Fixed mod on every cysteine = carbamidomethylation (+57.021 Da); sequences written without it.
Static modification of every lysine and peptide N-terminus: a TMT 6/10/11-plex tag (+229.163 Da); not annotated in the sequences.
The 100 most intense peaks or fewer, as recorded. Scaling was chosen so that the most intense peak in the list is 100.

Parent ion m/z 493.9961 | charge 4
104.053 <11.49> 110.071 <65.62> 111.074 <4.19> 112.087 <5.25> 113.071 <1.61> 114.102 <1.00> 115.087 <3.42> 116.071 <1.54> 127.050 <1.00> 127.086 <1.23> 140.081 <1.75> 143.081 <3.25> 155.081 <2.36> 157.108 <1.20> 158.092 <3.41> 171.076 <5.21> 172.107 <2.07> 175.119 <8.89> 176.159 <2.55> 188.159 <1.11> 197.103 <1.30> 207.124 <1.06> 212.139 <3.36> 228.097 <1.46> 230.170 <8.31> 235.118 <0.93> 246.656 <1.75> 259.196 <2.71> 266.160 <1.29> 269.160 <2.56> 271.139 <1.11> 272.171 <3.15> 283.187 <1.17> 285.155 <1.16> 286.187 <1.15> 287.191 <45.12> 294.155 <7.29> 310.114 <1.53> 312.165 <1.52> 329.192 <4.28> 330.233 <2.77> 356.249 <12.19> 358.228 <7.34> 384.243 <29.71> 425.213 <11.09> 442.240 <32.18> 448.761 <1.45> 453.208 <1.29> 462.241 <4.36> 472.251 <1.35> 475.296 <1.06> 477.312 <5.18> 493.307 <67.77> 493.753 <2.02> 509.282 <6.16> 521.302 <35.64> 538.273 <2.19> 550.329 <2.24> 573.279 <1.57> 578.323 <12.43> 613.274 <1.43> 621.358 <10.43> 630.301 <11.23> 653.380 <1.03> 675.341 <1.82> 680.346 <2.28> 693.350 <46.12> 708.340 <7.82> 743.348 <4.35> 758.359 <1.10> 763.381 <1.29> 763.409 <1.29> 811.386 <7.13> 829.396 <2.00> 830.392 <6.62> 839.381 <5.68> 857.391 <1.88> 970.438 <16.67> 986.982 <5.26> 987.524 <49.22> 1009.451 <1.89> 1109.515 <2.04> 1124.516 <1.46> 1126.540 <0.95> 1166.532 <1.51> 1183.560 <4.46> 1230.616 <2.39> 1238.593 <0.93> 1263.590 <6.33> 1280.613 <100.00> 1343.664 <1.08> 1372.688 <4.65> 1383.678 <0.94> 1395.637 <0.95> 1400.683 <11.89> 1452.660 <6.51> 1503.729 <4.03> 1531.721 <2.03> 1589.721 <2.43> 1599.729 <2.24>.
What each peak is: 104.05 = imm M, 110.07 = imm H, 111.07 = imm H+i, 112.09 = imm R-NH3, 127.09 = internal PG-CO, 143.08 = internal P(ox)G-CO, 155.08 = internal PG, 157.11 = y1-H2O, 158.09 = y1-NH3, 171.08 = internal P(ox)G, 175.12 = y1, 207.12 = internal PH-CO, 228.10 = internal P(ox)GG, 230.17 = cleaved tag, 235.12 = internal PH, 259.20 = a1, 272.17 = y2, 287.19 = b1, 310.11 = internal HGD, 312.17 = y3-NH3, 329.19 = y3, 356.25 = a2, 384.24 = b2, 425.21 = y4-NH3, 442.24 = y4, 521.30 = b3, 538.27 = internal PGRP(ox)GG, 550.33 = a4, 573.28 = y5, 578.32 = b4, 613.27 = y6-NH3, 630.30 = y6, 675.34 = b5-H2O, 693.35 = b5, 743.35 = y7, 857.39 = y9, 970.44 = y10, 986.98 = precursor²⁺, 1109.52 = y11-NH3, 1126.54 = y11, 1166.53 = y12-NH3, 1183.56 = y12, 1230.62 = b11, 1263.59 = y13-NH3, 1280.61 = y13, 1343.66 = b12, 1372.69 = a13, 1395.64 = y14, 1400.68 = b13, 1452.66 = y15, 1503.73 = a14, 1531.72 = b14, 1589.72 = y16
Match: GPHGDPGRP(ox)GGP(ox)GMP(ox)GPR (high, 90%)
Modifications: oxidation on P9, oxidation on P12 and oxidation on P15
Molecular formula: C79[13C]4H130N27[15N]O26S
Error: +0.8 ppm
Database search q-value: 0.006
Protein: Uncharacterized protein (NEMVEDRAFT_v1g217186, A7STC3)
Observed mass: 1971.955 Da
Stretches of unproven order: none

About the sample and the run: The sample was prepared from Nematostella vectensis. Sample conditions: material: decellularized mesoglea (extracellular matrix). Digestion of the proteins employed trypsin. Instrument of acquisition: Q Exactive.